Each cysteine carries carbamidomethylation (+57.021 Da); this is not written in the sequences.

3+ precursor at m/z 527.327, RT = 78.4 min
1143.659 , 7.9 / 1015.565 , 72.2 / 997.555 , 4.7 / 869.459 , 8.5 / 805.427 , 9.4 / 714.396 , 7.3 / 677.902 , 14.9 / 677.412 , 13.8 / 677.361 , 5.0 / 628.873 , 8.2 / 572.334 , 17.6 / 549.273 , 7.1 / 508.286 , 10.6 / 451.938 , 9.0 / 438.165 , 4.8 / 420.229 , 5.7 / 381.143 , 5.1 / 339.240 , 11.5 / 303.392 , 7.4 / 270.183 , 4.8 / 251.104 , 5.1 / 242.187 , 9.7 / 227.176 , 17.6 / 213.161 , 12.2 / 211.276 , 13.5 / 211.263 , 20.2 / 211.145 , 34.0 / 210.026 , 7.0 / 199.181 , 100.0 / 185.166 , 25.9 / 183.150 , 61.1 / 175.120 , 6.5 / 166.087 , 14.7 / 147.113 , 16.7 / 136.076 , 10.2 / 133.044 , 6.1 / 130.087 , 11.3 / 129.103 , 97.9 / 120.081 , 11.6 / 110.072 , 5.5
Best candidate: LIPIKPIQKECIK
P(correct): 99%
Modifications: only the fixed ones
Matched intensity: 72%
Cleavages seen: 9 of 12
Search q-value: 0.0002
Source protein: BcDNA.GH08312 (Sap-r, Q9Y125)
Protein positions: 105-117
Matched peaks: 129.103 [y1-H2O+]; 130.087 [y1-NH3+]; 133.044 [imm. C(cam)]; 147.113 [y1+]; 183.150 [internal IP-CO]; 199.181 [a2+]; 211.145 [internal IP]; 227.176 [b2+]; 242.187 [y2-H2O+]; 339.240 [internal PIK]; 420.229 [y3+]; 451.938 [y11+++]; 508.286 [y8++]; 549.273 [y4+]; 572.334 [y9++]; 628.873 [y10++]; 677.361 [y5+]; 805.427 [y6+]; 997.555 [y8-H2O+]; 1015.565 [y8+]; 1143.659 [y9+]

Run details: Sample species: Drosophila melanogaster. Enzymatic digestion was performed using trypsin. Fragmented using HCD.